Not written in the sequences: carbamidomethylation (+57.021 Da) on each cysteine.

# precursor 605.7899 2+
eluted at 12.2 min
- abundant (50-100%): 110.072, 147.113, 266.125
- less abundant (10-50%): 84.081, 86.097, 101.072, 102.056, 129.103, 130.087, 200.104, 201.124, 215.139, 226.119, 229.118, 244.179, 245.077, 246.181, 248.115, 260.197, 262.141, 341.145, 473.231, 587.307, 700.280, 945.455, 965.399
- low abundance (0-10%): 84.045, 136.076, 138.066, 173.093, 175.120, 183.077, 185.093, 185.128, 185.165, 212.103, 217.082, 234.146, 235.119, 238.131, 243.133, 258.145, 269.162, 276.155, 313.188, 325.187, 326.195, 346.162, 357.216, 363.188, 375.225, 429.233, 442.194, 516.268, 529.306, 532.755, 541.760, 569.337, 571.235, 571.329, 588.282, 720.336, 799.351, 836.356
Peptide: GAHPQDTEEVK
How sure: 0.99
PTMs: none; Formula: C50H79N15O20; Calculated monoisotopic mass: 1209.5626 Da; Explained intensity: 71%; Cleavages seen: 6 of 10; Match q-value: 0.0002; Source protein: Prolyl carboxy peptidase like protein 5 (pcp-5, P34676); Protein's organism: Caenorhabditis elegans
Explained peaks:
immonium E-18 84.045
immonium K-17 84.081
a2 101.072
immonium E 102.056
immonium H 110.072
y1-18 129.103
y1-17 130.087
y1 147.113
int(EV-28) 201.124
int(DT) 217.082
int(PQ) 226.119
int(EV) 229.118
int(HP) 235.119
a3 238.131
y2 246.181
b3-18 248.115
b3 266.125
int(PQD) 341.145
y3-18 357.216
y3 375.225
int(PQDT) 442.194
y8^2 473.231
y9-18^2 532.755
y9^2 541.760
int(PQDTE) 571.235
y5-18 587.307
int(PQDTEE) 700.280
y6 720.336
b8 836.356
y8 945.455
b9 965.399

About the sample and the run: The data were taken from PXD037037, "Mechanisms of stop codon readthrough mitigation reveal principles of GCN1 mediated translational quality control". The study's record names Caenorhabditis elegans and Homo sapiens. Enzymatic digestion was performed using trypsin. The mass spectrometer used was Q Exactive HF, with HCD as the fragmentation method.